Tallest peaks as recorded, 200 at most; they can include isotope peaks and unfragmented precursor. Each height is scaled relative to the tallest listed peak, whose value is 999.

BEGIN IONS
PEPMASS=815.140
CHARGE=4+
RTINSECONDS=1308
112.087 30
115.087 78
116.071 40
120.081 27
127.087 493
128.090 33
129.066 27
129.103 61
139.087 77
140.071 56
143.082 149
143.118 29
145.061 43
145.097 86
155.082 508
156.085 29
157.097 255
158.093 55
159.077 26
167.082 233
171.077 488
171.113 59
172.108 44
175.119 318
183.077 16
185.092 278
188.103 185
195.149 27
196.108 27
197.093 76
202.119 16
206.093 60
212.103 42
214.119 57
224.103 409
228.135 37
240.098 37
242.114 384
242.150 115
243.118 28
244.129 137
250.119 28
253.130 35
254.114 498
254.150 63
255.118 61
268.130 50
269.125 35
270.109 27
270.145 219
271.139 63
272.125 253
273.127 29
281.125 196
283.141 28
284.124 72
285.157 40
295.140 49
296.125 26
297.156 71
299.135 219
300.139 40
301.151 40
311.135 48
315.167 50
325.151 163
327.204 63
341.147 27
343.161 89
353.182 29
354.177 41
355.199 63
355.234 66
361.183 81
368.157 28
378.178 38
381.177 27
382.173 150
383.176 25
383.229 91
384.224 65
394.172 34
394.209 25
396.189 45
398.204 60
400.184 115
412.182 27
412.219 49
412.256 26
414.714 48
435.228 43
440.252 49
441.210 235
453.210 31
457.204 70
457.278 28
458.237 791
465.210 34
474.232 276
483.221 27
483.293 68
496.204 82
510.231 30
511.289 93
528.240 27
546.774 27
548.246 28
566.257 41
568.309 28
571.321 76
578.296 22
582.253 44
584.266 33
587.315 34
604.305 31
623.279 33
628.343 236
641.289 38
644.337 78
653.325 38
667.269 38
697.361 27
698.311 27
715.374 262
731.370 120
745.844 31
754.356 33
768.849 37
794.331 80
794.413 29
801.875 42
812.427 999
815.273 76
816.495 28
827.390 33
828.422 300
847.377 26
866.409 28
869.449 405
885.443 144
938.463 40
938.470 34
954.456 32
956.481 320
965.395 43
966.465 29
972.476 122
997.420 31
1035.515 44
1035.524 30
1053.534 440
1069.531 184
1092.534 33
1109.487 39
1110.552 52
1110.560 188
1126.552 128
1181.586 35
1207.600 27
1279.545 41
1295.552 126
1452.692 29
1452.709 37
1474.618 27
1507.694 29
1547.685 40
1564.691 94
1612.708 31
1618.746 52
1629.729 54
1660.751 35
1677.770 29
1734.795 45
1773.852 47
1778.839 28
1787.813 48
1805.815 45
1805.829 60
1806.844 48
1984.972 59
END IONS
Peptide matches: no confident match
Measured neutral mass: 3256.531 Da

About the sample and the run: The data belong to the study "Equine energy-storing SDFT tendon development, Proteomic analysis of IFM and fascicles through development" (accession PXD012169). Source organism: Equus caballus. Sample details: material: superficial digital flexor tendon fascicles; time: 1-2 years. The peptides come from proteins digested with trypsin. MS instrument: Q Exactive.